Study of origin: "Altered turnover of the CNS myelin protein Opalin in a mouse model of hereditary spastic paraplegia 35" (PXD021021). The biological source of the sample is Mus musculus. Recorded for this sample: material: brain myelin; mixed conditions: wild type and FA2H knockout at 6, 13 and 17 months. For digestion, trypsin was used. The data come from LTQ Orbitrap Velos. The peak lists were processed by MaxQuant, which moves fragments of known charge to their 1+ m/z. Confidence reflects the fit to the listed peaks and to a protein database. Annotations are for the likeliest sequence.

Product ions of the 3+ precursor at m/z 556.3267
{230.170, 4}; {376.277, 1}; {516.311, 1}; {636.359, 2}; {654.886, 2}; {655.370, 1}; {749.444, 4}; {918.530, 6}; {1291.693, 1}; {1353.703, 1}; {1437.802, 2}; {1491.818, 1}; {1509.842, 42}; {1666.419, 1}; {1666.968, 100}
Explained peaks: 230.170 [tag ion]; 376.277 [y1]; 516.311 [b5^2+]; 636.359 [y3]; 654.886 [y7^2+]; 749.444 [y4]; 918.530 [b4]; 1291.693 [b7]; 1666.968 [precursor]
Possible identities: {"[TMT6plex]-ESK[TMT6plex]DIMEK[TMT6plex]": "90%"}
PTMs: a TMT 6/10/11-plex tag on the N-terminus, a TMT 6/10/11-plex tag on K3 and a TMT 6/10/11-plex tag on K8
Chemical formula: C64[13C]12H130N13[15N]3O22S
Bonds covered: 4 of 7
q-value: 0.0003
Protein: Protein kinase C delta type (Prkcd, P28867)
Neutral mass: 1665.958 Da
Order not shown by the fragments: S2-D4, M6-E7